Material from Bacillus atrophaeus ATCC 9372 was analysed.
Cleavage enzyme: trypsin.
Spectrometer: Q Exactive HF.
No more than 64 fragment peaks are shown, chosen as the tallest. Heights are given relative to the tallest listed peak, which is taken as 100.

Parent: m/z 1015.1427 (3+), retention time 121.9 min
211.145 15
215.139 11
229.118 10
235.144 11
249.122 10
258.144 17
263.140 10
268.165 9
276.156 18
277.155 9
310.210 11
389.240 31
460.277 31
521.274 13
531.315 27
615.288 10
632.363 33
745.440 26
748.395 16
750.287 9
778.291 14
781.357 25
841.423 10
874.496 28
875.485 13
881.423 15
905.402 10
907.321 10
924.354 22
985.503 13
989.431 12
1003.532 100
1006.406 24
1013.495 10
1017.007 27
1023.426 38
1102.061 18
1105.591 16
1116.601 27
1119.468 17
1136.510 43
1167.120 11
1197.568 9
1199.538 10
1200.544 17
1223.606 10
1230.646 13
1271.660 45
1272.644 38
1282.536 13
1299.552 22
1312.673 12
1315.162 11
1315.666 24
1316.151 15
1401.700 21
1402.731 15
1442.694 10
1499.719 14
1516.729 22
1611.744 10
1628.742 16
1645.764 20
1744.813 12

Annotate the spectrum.
y2 = 276.16 | y3 = 389.24 | y4 = 460.28 | y5 = 531.32 | y6 = 632.36 | y7 = 745.44 | y8 = 874.50 | y9 = 1003.53 | y10 = 1116.60 | y11 = 1230.65 | b7 = 924.35 | b8 = 1023.43 | b9 = 1136.51 | y2-H2O = 258.14 | y14-NH3 = 1499.72 | b6-NH3 = 778.29 | b7-NH3 = 907.32 | b8-NH3 = 1006.41 | b9-NH3 = 1119.47 | b10-NH3 = 1282.54 | a2 = 249.12 | int. LT = 215.14 | int. EV = 229.12 | int. YV-CO = 235.14 | int. YV = 263.14 | int. LY = 277.16

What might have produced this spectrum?
FEAM(+15.99)NWEVLYVEDGNNIEELTAALEK
Match probability: 0.99
Other contenders: none in contention

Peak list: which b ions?
b7, b8 and b9.

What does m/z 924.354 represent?
m/z 924.354 is b7: the first 7 residues (FEAMNWE), charge 1+.